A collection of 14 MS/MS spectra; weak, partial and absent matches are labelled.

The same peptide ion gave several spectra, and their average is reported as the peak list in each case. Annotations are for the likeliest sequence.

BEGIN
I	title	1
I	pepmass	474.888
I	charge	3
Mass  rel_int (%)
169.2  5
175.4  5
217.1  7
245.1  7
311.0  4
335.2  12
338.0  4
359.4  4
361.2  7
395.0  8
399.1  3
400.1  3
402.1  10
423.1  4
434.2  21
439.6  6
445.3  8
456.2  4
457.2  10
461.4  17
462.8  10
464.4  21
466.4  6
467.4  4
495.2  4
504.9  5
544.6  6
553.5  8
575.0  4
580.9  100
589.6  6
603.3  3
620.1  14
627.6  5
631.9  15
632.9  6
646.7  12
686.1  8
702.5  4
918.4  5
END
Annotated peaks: [(580.9, "y10-18^2"), (434.2, "y3"), (620.1, "y5"), (335.2, "y2"), (646.7, "y11-17^2 or y11-18^2"), (402.1, "b7^2"), (445.3, "b4"), (217.1, "a2"), (245.1, "b2"), (361.2, "y6^2"), (918.4, "b8"), (495.2, "b9^2")]
Interpretation: LMAEWATDAVC[Carbamidomethyl]R (prob. 0.99)
Chemical formula: C60H95N17O19S2

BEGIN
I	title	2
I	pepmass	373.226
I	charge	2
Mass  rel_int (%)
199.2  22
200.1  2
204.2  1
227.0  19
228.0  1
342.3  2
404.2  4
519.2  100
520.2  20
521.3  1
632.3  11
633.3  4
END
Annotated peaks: [(519.2, "y5"), (199.2, "a2"), (520.2, "y5 13C"), (227.0, "b2"), (632.3, "y6"), (404.2, "y4"), (633.3, "y6 13C"), (342.3, "b3"), (204.2, "y2")]
Interpretation: LLDSLGK (prob. 0.95)
Chemical formula: C33H60N8O11

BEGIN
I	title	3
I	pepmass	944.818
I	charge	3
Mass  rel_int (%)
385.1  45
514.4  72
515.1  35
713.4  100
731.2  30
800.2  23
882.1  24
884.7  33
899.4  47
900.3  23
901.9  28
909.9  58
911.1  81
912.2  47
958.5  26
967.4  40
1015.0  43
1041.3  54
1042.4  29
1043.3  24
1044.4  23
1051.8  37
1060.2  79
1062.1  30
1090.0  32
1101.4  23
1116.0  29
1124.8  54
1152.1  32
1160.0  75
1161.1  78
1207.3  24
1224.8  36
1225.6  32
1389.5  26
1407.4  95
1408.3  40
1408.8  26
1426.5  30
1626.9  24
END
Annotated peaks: [(713.4, "y7 or y13^2"), (1407.4, "b13"), (911.1, "b17^2"), (1060.2, "b19^2 or b10"), (1161.1, "y21^2"), (1160.0, "b22^2"), (514.4, "y4"), (1124.8, "b21^2"), (899.4, "y8"), (385.1, "y3"), (967.4, "b18^2"), (1408.3, "b13 13C"), (1224.8, "b23^2"), (1116.0, "b21-18^2 or b21-17^2"), (901.9, "b17-18^2"), (1389.5, "b13-18"), (958.5, "b18-18^2"), (1207.3, "b11"), (900.3, "y8 13C")]
Interpretation: LNMGPEFLSAFTVGDQLLWGAAEPLR (prob. 0.90)
Chemical formula: C130H198N32O37S

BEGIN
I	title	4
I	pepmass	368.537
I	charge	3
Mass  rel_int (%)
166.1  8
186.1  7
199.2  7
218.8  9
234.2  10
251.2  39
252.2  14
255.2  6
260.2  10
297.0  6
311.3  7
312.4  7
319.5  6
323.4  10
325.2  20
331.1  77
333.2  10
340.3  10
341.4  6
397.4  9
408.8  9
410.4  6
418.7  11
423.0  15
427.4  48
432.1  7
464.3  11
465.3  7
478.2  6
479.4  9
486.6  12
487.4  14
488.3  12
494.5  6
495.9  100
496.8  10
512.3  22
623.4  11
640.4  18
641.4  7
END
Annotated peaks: [(495.9, "y8^2"), (331.1, "y8^3"), (427.4, "y7^2"), (251.2, "b2"), (512.3, "y4"), (640.4, "y5"), (423.0, "b7^2"), (464.3, "b4"), (623.4, "y5-17"), (260.2, "y2"), (397.4, "y3"), (479.4, "b8^2"), (199.2, "y3^2"), (641.4, "y5 13C"), (297.0, "b5^2")]
Interpretation: IHNVQDHLK (prob. 0.99)
Chemical formula: C48H78N16O14

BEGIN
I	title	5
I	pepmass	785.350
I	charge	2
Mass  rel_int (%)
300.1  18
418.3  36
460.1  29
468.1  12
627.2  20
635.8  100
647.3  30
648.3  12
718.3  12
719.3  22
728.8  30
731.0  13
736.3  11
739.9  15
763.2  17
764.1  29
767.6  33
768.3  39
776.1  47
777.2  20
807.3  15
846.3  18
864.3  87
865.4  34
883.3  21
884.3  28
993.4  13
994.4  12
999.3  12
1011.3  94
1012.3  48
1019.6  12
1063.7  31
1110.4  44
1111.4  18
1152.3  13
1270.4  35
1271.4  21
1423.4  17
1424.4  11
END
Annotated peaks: [(635.8, "y11^2"), (1011.3, "y9"), (864.3, "y8"), (1012.3, "y9 13C"), (776.1, "precursor-18^2"), (1110.4, "y10"), (418.3, "y3"), (1270.4, "y11"), (865.4, "y8 13C"), (728.8, "y12^2"), (647.3, "y6"), (460.1, "b3"), (1271.4, "y11 13C"), (846.3, "y8-18"), (1111.4, "y10 13C"), (300.1, "b2"), (763.2, "b6"), (1423.4, "b12"), (807.3, "y7"), (1152.3, "b10"), (993.4, "y9-18"), (648.3, "y6 13C"), (1424.4, "b12 13C")]
Interpretation: LWC[Carbamidomethyl]VFGC[Carbamidomethyl]GGDRDK (prob. 0.99)
Chemical formula: C67H100N20O20S2

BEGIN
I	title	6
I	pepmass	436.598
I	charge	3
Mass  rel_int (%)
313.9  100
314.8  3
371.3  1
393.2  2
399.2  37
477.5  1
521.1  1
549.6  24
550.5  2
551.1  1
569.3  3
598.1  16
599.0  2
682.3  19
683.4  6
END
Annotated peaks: [(313.9, "y5^2"), (399.2, "y11^3"), (549.6, "y10^2"), (682.3, "b7"), (598.1, "y11^2"), (683.4, "b7 13C")]
Interpretation: LPGSLVDVRPVR (prob. 0.99)
Chemical formula: C58H102N18O16

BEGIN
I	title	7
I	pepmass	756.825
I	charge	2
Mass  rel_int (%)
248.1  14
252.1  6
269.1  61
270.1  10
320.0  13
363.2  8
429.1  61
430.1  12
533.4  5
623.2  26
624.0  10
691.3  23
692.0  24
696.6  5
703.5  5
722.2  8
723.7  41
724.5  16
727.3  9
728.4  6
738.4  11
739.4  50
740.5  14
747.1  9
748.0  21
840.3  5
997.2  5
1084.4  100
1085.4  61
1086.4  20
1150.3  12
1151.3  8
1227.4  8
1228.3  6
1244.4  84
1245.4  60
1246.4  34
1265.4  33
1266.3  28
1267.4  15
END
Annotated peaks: [(1084.4, "y9"), (1244.4, "y10"), (429.1, "b3"), (1085.4, "y9 13C"), (269.1, "b2"), (1245.4, "y10 13C"), (1265.4, "b10"), (1266.3, "b10 13C"), (623.2, "y10^2"), (691.3, "y11^2"), (748.0, "precursor-18^2"), (248.1, "y2"), (1150.3, "b9"), (430.1, "b3 13C"), (1151.3, "b9 13C"), (363.2, "y3"), (1227.4, "y10-17"), (252.1, "b2-17"), (1228.3, "y10-17 13C"), (840.3, "y7"), (533.4, "y5")]
Interpretation: MHC[Carbamidomethyl]PFC[Carbamidomethyl]FAVDTK (prob. 0.99)
Chemical formula: C66H97N17O18S3

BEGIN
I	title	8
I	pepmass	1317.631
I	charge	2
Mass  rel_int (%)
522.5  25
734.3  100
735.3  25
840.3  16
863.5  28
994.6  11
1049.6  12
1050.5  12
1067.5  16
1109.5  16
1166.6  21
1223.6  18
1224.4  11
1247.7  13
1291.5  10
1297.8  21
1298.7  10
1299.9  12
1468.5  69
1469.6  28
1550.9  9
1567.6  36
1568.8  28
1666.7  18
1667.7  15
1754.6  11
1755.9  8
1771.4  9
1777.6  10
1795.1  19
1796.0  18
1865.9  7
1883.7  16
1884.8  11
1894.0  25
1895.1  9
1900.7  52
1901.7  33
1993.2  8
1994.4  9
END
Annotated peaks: [(734.3, "y6"), (1468.5, "y12"), (1900.7, "b17"), (1567.6, "y13"), (1901.7, "b17 13C"), (1469.6, "y12 13C"), (863.5, "y7"), (735.3, "y6 13C"), (1894.0, "y16"), (522.5, "y4"), (1297.8, "b12"), (1166.6, "b11"), (1666.7, "y14"), (1223.6, "y10"), (1883.7, "b17-17"), (1067.5, "b10"), (840.3, "b8"), (1109.5, "y9"), (1667.7, "y14 13C"), (1050.5, "b10-17"), (1049.6, "b10-18"), (1224.4, "y10 13C"), (994.6, "y8"), (1884.8, "b17-17 13C"), (1777.6, "y15-17"), (1298.7, "b12 13C"), (1895.1, "y16 13C")]
Interpretation: LEDGQVVVQVVMNNDMEPDSIFR (prob. 0.99)
Chemical formula: C112H180N30O39S2

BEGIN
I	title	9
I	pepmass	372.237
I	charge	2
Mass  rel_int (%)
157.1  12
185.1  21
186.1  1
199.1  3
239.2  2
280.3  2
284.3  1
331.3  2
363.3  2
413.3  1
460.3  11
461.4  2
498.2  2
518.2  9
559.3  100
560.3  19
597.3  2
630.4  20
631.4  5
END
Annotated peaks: [(559.3, "y5"), (185.1, "b2"), (630.4, "y6"), (560.3, "y5 13C"), (157.1, "a2"), (460.3, "y4"), (631.4, "y6 13C"), (331.3, "y3"), (461.4, "y4 13C"), (413.3, "b4")]
Interpretation: LAVELAK (prob. 0.99)
Chemical formula: C34H62N8O10

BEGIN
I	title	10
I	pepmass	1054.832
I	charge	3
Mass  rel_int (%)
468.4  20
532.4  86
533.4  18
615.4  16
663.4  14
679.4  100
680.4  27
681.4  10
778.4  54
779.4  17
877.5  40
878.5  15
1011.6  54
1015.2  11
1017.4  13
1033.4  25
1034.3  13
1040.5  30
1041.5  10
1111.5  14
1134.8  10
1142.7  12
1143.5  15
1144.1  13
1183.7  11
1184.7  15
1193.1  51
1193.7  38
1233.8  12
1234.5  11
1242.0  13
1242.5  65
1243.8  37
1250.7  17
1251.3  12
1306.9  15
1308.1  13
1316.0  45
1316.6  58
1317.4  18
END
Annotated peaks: [(679.4, "y5"), (532.4, "y4"), (1242.5, "b24^2 or y23^2"), (1316.6, "b25^2"), (778.4, "y6 or b7"), (1193.1, "y22^2 or b23^2"), (877.5, "y7"), (1040.5, "y8"), (680.4, "y5 13C"), (533.4, "y4 13C"), (1143.5, "b22^2"), (878.5, "y7 13C"), (1111.5, "y9"), (1233.8, "b24-18^2 or y23-18^2"), (1134.8, "b22-18^2"), (1041.5, "y8 13C")]
Interpretation: MMLTDSVSSVQIEDAASQSAAYVVM[Oxidation]PM[Oxidation]RL (prob. 0.60)

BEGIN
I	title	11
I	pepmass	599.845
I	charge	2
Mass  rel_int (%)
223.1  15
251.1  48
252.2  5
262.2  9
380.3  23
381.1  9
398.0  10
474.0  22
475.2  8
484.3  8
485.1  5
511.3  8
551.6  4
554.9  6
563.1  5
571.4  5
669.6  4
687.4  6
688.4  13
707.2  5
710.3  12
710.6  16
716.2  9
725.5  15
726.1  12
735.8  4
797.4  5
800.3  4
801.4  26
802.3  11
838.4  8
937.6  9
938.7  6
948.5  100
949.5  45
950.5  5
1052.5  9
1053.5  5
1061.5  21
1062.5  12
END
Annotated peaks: [(948.5, "y8"), (251.1, "b2"), (949.5, "y8 13C"), (801.4, "y7"), (380.3, "b3-18"), (474.0, "y4"), (1061.5, "y9"), (223.1, "a2"), (725.5, "b6"), (688.4, "y6"), (1062.5, "y9 13C"), (802.3, "y7 13C"), (398.0, "b3"), (262.2, "y2"), (937.6, "b8"), (1052.5, "b9"), (838.4, "b7"), (511.3, "b4"), (938.7, "b8 13C"), (1053.5, "b9 13C"), (571.4, "y5-18"), (707.2, "b6-18")]
Interpretation: HLFLVDLVDK (prob. 0.99)
Chemical formula: C57H91N13O15

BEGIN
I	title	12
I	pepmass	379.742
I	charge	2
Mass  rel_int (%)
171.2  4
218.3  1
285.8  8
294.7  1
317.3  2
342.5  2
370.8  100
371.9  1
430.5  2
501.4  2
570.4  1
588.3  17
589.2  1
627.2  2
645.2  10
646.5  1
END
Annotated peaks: [(370.8, "precursor-18^2"), (588.3, "y6"), (645.2, "y7"), (285.8, "y6-18^2"), (171.2, "b2"), (589.2, "y6 13C")]
Interpretation: LGSAIVAK (prob. 0.99)
Chemical formula: C34H63N9O10

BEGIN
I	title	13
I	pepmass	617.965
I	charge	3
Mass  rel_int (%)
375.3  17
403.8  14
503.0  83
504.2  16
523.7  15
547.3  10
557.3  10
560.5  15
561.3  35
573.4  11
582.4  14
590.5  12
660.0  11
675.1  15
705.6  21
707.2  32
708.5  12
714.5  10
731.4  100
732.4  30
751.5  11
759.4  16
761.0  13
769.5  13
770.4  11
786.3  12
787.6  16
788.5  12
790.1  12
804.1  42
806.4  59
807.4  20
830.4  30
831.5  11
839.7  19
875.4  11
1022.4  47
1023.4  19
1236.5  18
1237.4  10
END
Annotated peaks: [(731.4, "y6"), (503.0, "y4 or b9-18^2"), (806.4, "b7"), (1022.4, "b9"), (804.1, "b14^2"), (561.3, "b10^2"), (707.2, "b6"), (830.4, "y7"), (732.4, "y6 13C"), (807.4, "b7 13C"), (1023.4, "b9 13C"), (839.7, "b15^2"), (1236.5, "b11"), (375.3, "y3"), (523.7, "y9^2"), (761.0, "y13^2"), (573.4, "y10^2"), (875.4, "b8-18"), (831.5, "y7 13C"), (1237.4, "b11 13C")]
Interpretation: M[Oxidation]PSFDIVSEVDLQEAR (prob. 0.99)
Chemical formula: C79H126N20O29S

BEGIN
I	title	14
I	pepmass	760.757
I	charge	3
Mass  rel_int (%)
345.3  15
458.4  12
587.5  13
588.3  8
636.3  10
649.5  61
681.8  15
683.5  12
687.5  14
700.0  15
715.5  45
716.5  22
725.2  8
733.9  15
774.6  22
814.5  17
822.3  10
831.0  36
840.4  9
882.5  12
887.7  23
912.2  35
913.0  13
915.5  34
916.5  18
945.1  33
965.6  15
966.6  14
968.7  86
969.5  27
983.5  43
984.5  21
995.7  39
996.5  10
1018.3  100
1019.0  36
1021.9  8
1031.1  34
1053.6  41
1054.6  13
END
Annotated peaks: [(1018.3, "b20^2"), (968.7, "b19^2"), (649.5, "y12^2"), (715.5, "y6"), (983.5, "b10"), (1053.6, "b21^2"), (912.2, "b18^2"), (915.5, "y8"), (774.6, "b16-18^2"), (716.5, "y6 13C"), (984.5, "b10 13C"), (916.5, "y8 13C"), (814.5, "y7"), (965.6, "b10-18"), (700.0, "y13^2"), (733.9, "b15^2"), (345.3, "y3"), (587.5, "y5"), (882.5, "b9"), (458.4, "y4"), (683.5, "b14^2"), (725.2, "b15-18^2")]
Interpretation: IGLLAQNATTPGDITVQELVAR (prob. 0.90)
Chemical formula: C99H170N28O33

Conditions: The sample under study is from Escherichia coli. Fragmentation by CID. The fragment scans are low resolution (about ±0.5 m/z).